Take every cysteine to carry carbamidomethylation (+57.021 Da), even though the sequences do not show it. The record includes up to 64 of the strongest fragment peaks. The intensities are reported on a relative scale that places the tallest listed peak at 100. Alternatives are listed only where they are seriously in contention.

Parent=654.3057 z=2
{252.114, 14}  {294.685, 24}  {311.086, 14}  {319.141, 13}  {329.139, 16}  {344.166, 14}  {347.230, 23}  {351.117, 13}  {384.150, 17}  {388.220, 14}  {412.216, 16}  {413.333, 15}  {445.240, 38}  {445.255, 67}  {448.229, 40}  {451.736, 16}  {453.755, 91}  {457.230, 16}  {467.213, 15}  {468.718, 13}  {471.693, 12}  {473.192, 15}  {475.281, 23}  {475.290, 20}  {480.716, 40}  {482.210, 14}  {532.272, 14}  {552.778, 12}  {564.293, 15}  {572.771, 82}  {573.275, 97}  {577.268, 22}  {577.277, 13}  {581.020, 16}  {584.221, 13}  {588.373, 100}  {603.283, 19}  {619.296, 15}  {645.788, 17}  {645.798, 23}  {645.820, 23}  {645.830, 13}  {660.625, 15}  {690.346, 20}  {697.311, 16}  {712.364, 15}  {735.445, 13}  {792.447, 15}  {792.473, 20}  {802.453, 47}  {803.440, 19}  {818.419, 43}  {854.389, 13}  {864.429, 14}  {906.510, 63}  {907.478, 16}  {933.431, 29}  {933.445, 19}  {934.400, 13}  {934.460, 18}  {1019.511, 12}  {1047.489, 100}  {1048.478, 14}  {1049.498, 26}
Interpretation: YPNDGAIEW(ox)AR [70%]
Measured neutral mass: 1306.597 Da
Ion assignments: 448.229 = y_3; 577.277 = y_4; 690.346 = y_5; 818.419 = y_7; 933.445 = y_8; 1047.489 = y_9; 572.771 = y_10++; 645.788 = p-NH3++; 384.150 = int PNDG; 573.275 = y_10++ isotope

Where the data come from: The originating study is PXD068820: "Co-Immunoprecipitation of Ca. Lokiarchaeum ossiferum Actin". Derived from Candidatus Lokiarchaeum ossiferum. Sample details: material: formaldehyde-crosslinked cell lysate; treatment: anti-Lokiactin antibody pull-down; extract: immunoprecipitation, on-bead digest. Proteolysis was carried out with trypsin. Measurements were performed with timsTOF HT as the instrument.